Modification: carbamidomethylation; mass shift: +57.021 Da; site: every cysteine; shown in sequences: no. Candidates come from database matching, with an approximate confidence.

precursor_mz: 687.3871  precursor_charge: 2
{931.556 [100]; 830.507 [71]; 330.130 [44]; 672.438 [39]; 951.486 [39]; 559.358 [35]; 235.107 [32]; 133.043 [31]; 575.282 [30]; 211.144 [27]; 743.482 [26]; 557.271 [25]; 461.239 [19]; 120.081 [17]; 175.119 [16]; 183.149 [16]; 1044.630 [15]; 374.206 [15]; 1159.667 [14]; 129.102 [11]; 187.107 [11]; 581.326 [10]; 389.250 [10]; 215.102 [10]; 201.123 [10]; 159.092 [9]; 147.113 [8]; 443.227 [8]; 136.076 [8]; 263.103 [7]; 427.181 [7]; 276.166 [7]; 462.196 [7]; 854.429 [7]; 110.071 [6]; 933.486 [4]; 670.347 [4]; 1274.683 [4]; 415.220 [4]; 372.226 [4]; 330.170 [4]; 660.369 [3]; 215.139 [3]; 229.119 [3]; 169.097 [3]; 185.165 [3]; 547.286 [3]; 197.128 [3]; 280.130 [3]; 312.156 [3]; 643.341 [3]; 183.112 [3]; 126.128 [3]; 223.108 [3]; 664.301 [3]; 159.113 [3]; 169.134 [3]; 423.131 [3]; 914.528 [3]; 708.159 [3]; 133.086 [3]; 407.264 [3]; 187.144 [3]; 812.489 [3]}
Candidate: VDDLTSALGILTR (very high)
PTMs: none
Calculated monoisotopic mass: 1372.7562 Da
Precursor error: +2.5 ppm
Intensity explained: 52%
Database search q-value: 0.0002
From protein: Membralin isoform X1 (LOC551846, A0A7M7RAB7)
Position in protein: 154-166
Annotated peaks: 931.556 is y9, 830.507 is y8, 330.130 is b3, 672.438 is y6, 559.358 is y5, 743.482 is y7, 175.119 is y1, 1044.630 is y10, 1159.667 is y11, 187.107 is a2, 389.250 is y3, 215.102 is b2, 201.123 is int DL-CO, 276.166 is y2, 854.429 is b9-H2O, 1274.683 is y12, 372.226 is y3-NH3, 215.139 is int LT, 229.119 is int DL, 197.128 is int LT-H2O, 914.528 is y9-NH3, 187.144 is int LT-CO, 812.489 is y8-H2O
Looks chimeric with: DFCPSWSSFLK [z=2] - 147.113 is y1, 263.103 is b2, 407.264 is y3, 423.131 is b3, 581.326 is y5, 951.486 is y8

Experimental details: Organism(s): Apis mellifera. The protease here was trypsin. The instrument in this experiment was Q Exactive.